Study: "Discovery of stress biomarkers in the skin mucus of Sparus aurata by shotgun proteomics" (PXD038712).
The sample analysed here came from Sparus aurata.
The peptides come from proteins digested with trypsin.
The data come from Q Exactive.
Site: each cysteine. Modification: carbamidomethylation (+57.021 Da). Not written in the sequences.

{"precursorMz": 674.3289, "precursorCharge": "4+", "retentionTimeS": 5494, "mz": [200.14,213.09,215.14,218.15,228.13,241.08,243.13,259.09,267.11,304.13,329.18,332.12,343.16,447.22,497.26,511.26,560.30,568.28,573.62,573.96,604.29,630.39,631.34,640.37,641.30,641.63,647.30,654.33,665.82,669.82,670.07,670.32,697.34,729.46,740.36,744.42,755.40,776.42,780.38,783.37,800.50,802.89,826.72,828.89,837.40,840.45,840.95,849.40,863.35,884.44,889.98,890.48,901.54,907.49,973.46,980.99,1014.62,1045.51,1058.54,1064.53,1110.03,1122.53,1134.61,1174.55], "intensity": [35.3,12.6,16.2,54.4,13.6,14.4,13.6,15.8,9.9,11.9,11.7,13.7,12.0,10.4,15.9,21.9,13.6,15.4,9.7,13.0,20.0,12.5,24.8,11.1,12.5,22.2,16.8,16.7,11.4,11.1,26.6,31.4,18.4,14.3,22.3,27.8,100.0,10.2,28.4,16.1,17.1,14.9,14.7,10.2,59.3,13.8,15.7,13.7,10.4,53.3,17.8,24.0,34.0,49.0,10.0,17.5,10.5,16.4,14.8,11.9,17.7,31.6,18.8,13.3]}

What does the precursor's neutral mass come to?
Neutral mass = 4 × (m/z − 1.00728) = 2693.286 Da.

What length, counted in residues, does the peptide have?
Residues: 22.

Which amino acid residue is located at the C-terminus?
Lysine, symbol K.

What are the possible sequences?
LRQLEDEHNGLREQLEEEEEAK - 0.99

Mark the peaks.
755.40 → b6+
837.40 → y14++
218.15 → y2+
884.44 → b7+
200.14 → y2-H2O+
670.32 → precursor-NH3++++ M+1
780.38 → y13++
670.07 → precursor-NH3++++
740.36 → b18+++
511.26 → b8++
604.29 → y15+++
697.34 → b17+++
1110.03 → b18++
980.99 → b16++
647.30 → y16+++
654.33 → b16+++
1045.51 → b17++
215.14 → internal LE-CO
783.37 → b19+++
259.09 → internal EE
568.28 → b9++
241.08 → internal EE-H2O
243.13 → internal LE
1174.55 → b19++
573.96 → b14+++ M+1
329.18 → y3-H2O+
669.82 → precursor-H2O++++
640.37 → b5+
863.35 → y7+
828.89 → y14-NH3++
267.11 → internal EH
573.62 → b14+++

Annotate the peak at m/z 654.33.
The peak at m/z 654.33 comes from b16+++, that is, the first 16 residues (LRQLEDEHNGLREQLE), charge 3+.